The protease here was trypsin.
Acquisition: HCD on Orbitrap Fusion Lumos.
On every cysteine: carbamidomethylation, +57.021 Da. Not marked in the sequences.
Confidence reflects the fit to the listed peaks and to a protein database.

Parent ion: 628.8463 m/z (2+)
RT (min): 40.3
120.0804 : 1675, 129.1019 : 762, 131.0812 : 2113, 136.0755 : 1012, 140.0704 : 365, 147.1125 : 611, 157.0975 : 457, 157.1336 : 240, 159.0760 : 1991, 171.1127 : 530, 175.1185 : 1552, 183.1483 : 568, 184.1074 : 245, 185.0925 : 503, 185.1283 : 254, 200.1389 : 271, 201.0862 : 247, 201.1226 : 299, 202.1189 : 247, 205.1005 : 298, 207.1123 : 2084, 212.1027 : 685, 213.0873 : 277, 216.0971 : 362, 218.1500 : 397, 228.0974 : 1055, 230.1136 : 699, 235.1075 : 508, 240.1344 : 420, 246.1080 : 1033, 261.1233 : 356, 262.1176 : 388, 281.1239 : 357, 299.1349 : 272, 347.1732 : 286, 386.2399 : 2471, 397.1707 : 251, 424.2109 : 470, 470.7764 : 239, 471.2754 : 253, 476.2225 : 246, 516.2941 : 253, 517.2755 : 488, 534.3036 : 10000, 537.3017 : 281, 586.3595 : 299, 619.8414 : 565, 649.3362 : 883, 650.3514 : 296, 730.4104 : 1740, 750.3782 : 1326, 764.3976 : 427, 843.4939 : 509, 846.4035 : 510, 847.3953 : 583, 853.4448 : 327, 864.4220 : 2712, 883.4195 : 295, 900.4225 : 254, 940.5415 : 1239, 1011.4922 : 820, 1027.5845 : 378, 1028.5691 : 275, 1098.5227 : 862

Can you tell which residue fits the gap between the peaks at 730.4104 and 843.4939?
The residue matching the gap of 113.0835 is leucine or isoleucine (L/I), residue mass 113.0841.

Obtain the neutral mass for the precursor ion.
The expression (m/z − 1.00728) × 2 evaluates to 1255.678 Da.

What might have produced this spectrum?
QTSPLGSSLPAAK, near certain, 99%

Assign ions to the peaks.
{"y1": 147.1125, "y2": 218.1500, "y4": 386.2399, "y6": 586.3595, "y8": 730.4104, "y9": 843.4939, "y10": 940.5415, "y10^2": 470.7764, "y11": 1027.5845, "b2": 230.1136, "y1-H2O": 129.1019, "y2-H2O": 200.1389, "y2-NH3": 201.1226, "b2-H2O": 212.1027, "b2-NH3": 213.0873, "b3-H2O": 299.1349, "b4-NH3": 397.1707, "b9-H2O": 853.4448, "a2": 202.1189, "precursor-H2O^2": 619.8414, "int(PAA)": 240.1344, "y10^2 13C": 471.2754}

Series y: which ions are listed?
y1, y2, y4, y6, y8, y9, y10 and y11.

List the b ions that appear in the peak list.
b2.

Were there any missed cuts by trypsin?
None.

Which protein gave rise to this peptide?
Transmembrane protein 131-like (TMEM131L, A2VDJ0), residues 1005 to 1017.